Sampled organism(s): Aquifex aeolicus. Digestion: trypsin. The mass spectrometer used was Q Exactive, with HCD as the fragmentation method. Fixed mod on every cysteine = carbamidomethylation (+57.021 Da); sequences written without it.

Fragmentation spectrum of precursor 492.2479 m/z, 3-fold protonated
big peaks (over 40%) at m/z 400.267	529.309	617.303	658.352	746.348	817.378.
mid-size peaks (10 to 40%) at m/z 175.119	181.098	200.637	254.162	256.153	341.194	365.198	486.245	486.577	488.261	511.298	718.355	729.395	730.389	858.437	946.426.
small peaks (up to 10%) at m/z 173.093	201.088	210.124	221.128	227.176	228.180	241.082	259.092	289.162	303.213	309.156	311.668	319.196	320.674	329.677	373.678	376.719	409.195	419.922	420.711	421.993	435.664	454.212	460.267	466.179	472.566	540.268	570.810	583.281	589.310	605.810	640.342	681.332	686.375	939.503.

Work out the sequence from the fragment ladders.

Precursor m/z 492.2479 at 3+ works out to 1473.722 Da neutral mass.

y series read C-terminus first; origin at water plus a proton (19.018):
y1 175.119: +156.101 = R
y2 303.213: +128.094 = K
y3 400.267: +97.054 = P
y4 529.309: +129.042 = E
y5 658.352: +129.043 = E
y6 729.395: +71.043 = A
y7 858.437: +129.042 = E
MH+ minus the last y ion: 616.29 = a gap (residues unknown)

The b series is read from the N-terminus and starts from a proton (1.007):
b2 254.162: +253.155 = a gap that may be P + R (this step gives no order)
b3 341.194: +87.032 = S
b4 488.261: +147.067 = F
b5 617.303: +129.042 = E
b6 746.348: +129.045 = E
b7 817.378: +71.030 = A
b8 946.426: +129.048 = E

Reading, N- to C-terminus: [gap 253.155]SFEEAEEPKR (unresolved stretches are given as masses).

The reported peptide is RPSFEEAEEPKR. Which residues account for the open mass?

RP weighs 253.154, for the gap of 253.155.
Its calculated mass is 1473.721 Da, and the precursor gives 1473.722.

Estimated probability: 99%
Labelled peaks:
| m/z | ion |
|---|---|
| 173.093 | internal EA-CO |
| 175.119 | y1 |
| 200.637 | y3++ |
| 201.088 | internal EA |
| 241.082 | internal EE-H2O |
| 254.162 | b2 |
| 256.153 | y4-H2O++ |
| 259.092 | internal EE |
| 303.213 | y2 |
| 309.156 | b5++ |
| 320.674 | y5-H2O++ |
| 329.677 | y5++ |
| 341.194 | b3 |
| 365.198 | y6++ |
| 373.678 | b6++ |
| 400.267 | y3 |
| 409.195 | b7++ |
| 420.711 | y7-H2O++ |
| 460.267 | a4 |
| 486.245 | precursor-H2O+++ |
| 486.577 | precursor-NH3+++ |
| 488.261 | b4 |
| 511.298 | y4-H2O |
| 529.309 | y4 |
| 589.310 | a5 |
| 617.303 | b5 |
| 640.342 | y5-H2O |
| 658.352 | y5 |
| 718.355 | a6 |
| 729.395 | y6 |
| 746.348 | b6 |
| 817.378 | b7 |
| 858.437 | y7 |
| 946.426 | b8 |